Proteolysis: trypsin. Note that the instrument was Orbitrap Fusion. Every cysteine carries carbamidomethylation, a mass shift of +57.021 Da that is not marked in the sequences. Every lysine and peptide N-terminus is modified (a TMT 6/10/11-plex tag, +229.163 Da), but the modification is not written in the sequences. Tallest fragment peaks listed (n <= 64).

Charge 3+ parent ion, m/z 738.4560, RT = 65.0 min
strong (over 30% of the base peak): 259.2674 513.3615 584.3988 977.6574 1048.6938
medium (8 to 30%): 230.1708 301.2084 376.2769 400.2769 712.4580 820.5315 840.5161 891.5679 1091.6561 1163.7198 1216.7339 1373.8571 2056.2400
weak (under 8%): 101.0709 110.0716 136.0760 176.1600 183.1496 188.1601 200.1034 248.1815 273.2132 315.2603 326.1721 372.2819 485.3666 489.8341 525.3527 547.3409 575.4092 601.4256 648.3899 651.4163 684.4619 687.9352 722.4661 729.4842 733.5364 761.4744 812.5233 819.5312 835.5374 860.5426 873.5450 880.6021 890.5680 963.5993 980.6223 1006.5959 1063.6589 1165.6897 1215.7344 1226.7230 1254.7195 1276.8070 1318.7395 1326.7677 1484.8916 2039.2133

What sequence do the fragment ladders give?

The neutral mass calculated from the precursor m/z 738.4560 and charge 3+ is 2212.346 Da.

Series: y; read from: C-terminus; start: water plus a proton (19.018):
y1 376.2769: +357.2591 = K(+229.16)
y2 733.5364: +357.2595 = K(+229.16)
y3 880.6021: +147.0657 = F
y4 977.6574: +97.0553 = P
y5 1048.6938: +71.0364 = A
y6 1163.7198: +115.0260 = a mass that would fit D
y7 1276.8070: +113.0872 = L/I
y8 1373.8571: +97.0501 = P
Step from the final y ion to the whole peptide (MH+): 839.50 = a gap (residues unknown)

b ladder from the N-terminus, baseline proton = 1.007:
b1 301.2084: +300.2011 = A with the terminal +229.16
b2 400.2769: +99.0685 = V
b3 513.3615: +113.0846 = L/I
b4 584.3988: +71.0373 = A
b5 712.4580: +128.0592 = Q
b6 840.5161: +128.0581 = Q
b 1165.6897: +325.1736 = a gap (residues unknown)

Combined: AVLAQQPL(115.0260 Da)APFKK. These steps give only the mass of each gap. I and L are not distinguished.

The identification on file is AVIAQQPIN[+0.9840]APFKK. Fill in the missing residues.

N[+0.9840] weighs 115.027, for the gap of 115.0260.
Peptide mass: 2212.355 Da (calculated).

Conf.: 99%
Fragment matches:
Q immonium	101.07
internal-AQ	200.10
whole tag	230.17
a1	273.21
b1	301.21
internal-PIN[+0.9840]	326.17
a2	372.28
y1	376.28
b2	400.28
a3	485.37
b3	513.36
b4	584.40
a5	684.46
b5	712.46
y2	733.54
a6	812.52
b6	840.52
y3	880.60
y4	977.66
y5	1048.69
y6	1163.72
b9	1165.69
y7	1276.81
y8	1373.86
y9-NH3	1484.89